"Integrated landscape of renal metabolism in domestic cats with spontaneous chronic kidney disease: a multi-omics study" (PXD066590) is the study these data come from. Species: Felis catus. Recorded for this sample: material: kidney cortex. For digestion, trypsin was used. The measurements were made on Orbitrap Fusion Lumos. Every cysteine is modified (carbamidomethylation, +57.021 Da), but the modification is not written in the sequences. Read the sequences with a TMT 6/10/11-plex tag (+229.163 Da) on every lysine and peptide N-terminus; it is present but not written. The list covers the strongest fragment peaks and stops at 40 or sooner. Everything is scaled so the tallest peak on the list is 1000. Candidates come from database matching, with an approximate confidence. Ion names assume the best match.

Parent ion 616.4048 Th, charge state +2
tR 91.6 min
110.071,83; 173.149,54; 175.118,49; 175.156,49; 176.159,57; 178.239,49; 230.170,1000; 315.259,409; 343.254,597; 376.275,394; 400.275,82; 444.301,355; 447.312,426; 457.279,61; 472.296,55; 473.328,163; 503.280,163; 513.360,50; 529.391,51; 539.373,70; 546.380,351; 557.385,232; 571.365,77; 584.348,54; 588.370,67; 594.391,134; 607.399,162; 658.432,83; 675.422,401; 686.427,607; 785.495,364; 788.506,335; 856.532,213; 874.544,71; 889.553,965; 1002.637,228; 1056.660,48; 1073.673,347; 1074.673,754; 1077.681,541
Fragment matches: {"376.275": "y1 +K", "447.312": "y2 +A", "546.380": "y3 +V", "675.422": "y4 +E", "788.506": "y5 +L", "889.553": "y6 +T", "343.254": "b1 +I", "444.301": "b2 +T", "557.385": "b3 +L", "686.427": "b4 +E", "785.495": "b5 +V", "856.532": "b6 +A", "539.373": "b3-H2O", "315.259": "a1", "529.391": "a3", "658.432": "a4", "607.399": "precursor-H2O++", "230.170": "cleaved tag"}
Match: ITLEVAK, 99%
Modified residues: only the fixed ones | Elemental formula: C51[13C]8H104N10[15N]2O15 | Explained intensity: 68% | Backbone bonds with an ion: 6 of 6 | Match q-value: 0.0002 | Protein: V-type proton ATPase catalytic subunit A (ATP6V1A, A0ABI7XGE4) | Residues: 508-514 | Stretches of unproven order: none